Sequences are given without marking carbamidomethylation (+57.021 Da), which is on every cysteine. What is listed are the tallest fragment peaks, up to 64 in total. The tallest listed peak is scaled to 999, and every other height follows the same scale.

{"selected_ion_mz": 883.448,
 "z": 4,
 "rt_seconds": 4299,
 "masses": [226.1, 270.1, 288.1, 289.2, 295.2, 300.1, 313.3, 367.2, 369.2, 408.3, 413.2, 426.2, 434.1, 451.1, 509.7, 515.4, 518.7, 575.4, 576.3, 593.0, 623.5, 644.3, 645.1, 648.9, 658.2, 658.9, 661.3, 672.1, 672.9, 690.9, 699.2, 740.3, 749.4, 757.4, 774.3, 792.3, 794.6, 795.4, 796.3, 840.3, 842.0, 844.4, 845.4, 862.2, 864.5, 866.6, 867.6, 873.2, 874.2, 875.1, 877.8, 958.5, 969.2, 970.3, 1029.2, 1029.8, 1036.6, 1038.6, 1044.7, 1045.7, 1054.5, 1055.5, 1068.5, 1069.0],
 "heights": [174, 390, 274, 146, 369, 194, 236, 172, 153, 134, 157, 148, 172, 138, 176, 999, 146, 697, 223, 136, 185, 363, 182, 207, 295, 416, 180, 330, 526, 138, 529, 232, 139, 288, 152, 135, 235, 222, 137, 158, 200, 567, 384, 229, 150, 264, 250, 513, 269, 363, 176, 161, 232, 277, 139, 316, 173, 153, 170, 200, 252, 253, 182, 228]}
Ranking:
1. RQQPIGDASTLQTPTPAPQSIPSDSLSLEPENR - highly likely
Molecular formula: C149H244N44O55; Theoretical neutral mass: 3529.7649 Da; Backbone bonds with an ion: 11 of 32; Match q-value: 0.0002; Organism: Mus musculus; Stretches of unproven order: R1-Q3, P4-I5, G6-A8, S9-T10, L11-T13, P14-T15, P16-D24, S25-L26, P30-R33
Fragment ions: 413.2 = b3+ | 515.4 = y4+ | 623.5 = b5+ | 644.3 = y5+ | 645.1 = y5+ isotope | 699.2 = b13++ | 740.3 = y6-NH3+ | 757.4 = y6+ | 844.4 = y7+ | 845.4 = y7+ isotope | 866.6 = b8+ | 873.2 = b17-H2O++ | 969.2 = y18++ | 1029.2 = b20-H2O++ | 1036.6 = b10-H2O+ | 1044.7 = y9+ | 1054.5 = b10+

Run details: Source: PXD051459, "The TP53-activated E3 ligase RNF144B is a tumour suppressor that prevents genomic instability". Species sampled: Mus musculus. Conditions of this sample: material: oncogene-expressing (E1A, HRas G12V) mouse embryonic fibroblasts; genotype: control shRNA (Renilla); medium: DMEM with 10% FBS. Protein cleavage by trypsin. The measurements used Orbitrap Eclipse as the mass spectrometer and HCD for fragmentation. Fragments were measured at unit resolution, so match them within 0.5 m/z.